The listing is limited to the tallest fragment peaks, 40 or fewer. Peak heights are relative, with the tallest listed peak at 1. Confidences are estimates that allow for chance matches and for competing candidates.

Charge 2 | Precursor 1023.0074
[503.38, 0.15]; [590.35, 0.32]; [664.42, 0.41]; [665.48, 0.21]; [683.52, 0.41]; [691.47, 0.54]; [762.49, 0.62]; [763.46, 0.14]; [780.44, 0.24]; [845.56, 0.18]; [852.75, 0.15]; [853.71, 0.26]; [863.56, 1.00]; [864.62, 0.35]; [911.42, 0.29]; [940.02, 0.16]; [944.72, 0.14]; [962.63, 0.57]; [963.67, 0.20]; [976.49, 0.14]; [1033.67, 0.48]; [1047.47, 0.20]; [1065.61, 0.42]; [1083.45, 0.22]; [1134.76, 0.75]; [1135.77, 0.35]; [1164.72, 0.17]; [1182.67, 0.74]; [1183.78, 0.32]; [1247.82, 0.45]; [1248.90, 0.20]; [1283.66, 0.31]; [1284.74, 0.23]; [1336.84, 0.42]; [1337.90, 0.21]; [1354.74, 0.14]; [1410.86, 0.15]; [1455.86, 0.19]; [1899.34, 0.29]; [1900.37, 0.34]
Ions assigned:
y8: 863.56
y11: 1134.76
b11: 1182.67
y7: 762.49
y9: 962.63
y6: 691.47
y10: 1033.67
y12: 1247.82
b10-H2O: 1065.61
b13-H2O: 1336.84
y8 isotope: 864.62
y11 isotope: 1135.77
b11 isotope: 1183.78
y5: 590.35
b12: 1283.66
b8: 911.42
b7-H2O: 780.44
b12 isotope: 1284.74
b10: 1083.45
b13-H2O isotope: 1337.90
y9 isotope: 963.67
y12 isotope: 1248.90
b14: 1455.86
y8-H2O: 845.56
b11-H2O: 1164.72
y13: 1410.86
y4: 503.38
y7 isotope: 763.46
b13: 1354.74
Suggested sequence: (ac)-GEFTGTYITAVTATSNEIK
Conf.: likely
Observed mass: 2044.000 Da

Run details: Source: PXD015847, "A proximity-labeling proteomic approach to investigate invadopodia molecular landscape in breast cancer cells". Taxonomy: Homo sapiens. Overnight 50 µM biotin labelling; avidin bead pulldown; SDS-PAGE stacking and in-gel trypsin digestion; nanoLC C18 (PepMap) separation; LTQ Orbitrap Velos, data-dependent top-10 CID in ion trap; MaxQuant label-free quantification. Sample details: strain: MDA-MB-231; material: cells; extract: avidin pulldown of biotinylated proteins. Enzyme used for proteolysis: trypsin. Source instrument: LTQ Orbitrap Velos. Expect fragment mass errors of up to 0.5 m/z.